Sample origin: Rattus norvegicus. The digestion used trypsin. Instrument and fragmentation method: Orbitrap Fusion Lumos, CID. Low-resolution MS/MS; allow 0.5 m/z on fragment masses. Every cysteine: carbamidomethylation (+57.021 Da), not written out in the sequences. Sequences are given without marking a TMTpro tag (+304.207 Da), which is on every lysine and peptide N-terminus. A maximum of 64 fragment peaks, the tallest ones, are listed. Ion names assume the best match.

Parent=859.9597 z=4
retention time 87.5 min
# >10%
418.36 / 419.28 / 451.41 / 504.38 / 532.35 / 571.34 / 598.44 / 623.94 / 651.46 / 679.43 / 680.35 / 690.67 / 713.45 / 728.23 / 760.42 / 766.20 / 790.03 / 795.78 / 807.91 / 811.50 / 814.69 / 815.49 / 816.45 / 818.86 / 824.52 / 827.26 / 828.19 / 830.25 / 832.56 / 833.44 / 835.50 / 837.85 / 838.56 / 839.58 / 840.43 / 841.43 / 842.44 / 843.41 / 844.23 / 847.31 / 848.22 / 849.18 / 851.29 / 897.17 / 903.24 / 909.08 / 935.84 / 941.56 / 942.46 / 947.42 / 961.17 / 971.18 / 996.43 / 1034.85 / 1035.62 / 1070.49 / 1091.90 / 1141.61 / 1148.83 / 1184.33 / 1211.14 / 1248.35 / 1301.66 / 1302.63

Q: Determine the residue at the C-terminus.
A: Residue: lysine (K).

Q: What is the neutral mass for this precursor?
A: Subtract 1.00728 from the m/z and multiply the result by 4: 3435.810 Da.

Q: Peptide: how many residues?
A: The peptide is 24 residues long.

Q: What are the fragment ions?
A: y1 +K = 451.41, y2 +M(ox) = 598.44, y3 +D = 713.45, y4 +Q = 841.43, y5 +T = 942.46, y6 +Q = 1070.49, y7 +A = 1141.61, y7^2 = 571.34, b1 +L = 418.36, b13^2 = 935.84, b14^2 +A = 971.18, b15^3 +Q = 690.67, b16^2 +I = 1091.90, b16^3 = 728.23, b17^2 +N = 1148.83, b18^2 +A = 1184.33, b18^3 = 790.03, b19^2 +Q = 1248.35, b21^3 +TQ = 909.08, b22^3 +D = 947.42, b23^3 +M(ox) = 996.43

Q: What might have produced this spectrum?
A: LQEHLRPYATDLQAQINAQTQDM(ox)K [0.99]

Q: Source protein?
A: Apolipoprotein A-IV (Apoa4, P02651), residues 131 to 154.

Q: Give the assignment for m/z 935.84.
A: m/z 935.84 = b13^2; the first 13 residues (LQEHLRPYATDLQ), charge 2+.

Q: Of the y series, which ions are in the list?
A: y1, y2, y3, y4, y5, y6 and y7.

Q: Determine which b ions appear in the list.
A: b1, b13, b14, b15, b16, b17, b18, b19, b21, b22 and b23.